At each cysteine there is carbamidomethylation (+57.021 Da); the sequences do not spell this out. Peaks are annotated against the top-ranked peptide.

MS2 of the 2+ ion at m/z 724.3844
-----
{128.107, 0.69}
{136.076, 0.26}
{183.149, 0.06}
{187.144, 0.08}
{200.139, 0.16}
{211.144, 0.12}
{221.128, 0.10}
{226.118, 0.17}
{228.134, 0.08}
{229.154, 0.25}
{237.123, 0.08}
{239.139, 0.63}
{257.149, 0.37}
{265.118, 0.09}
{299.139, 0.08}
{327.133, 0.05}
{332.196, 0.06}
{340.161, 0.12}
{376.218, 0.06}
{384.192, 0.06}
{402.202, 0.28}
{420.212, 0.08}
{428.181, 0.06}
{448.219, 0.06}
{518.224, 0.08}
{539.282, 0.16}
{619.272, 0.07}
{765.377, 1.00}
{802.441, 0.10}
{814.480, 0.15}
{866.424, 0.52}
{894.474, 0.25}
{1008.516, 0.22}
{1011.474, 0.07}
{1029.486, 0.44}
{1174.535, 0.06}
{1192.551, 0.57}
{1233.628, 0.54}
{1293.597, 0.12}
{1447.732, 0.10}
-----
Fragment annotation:
* 894.474 = y8
* 1008.516 = y9 +N
* 1233.628 = y11 +PQ
* 200.139 = y2-H2O
* 187.144 = a2
* 136.076 = imm(Y)
Best candidate: ITPQNPMAITYAK
Confidence in the match: good
Modified residues: none
Elemental formula: C65H106N16O19S
Error: +0.1 ppm
Matched intensity: 18%
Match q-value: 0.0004
Measured neutral mass: 1446.754 Da
Stretches of unproven order: I1-T2, P3-Q4, P6-K13

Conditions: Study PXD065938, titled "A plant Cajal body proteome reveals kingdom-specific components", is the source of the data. The sample derives from Nicotiana benthamiana. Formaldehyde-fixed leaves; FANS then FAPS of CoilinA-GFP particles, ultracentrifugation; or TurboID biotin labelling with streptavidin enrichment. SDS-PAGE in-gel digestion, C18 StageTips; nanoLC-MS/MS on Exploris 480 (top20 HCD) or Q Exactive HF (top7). The sample was digested using trypsin. Multiply charged fragments may be listed at their singly charged m/z, since the data were charge-deconvoluted.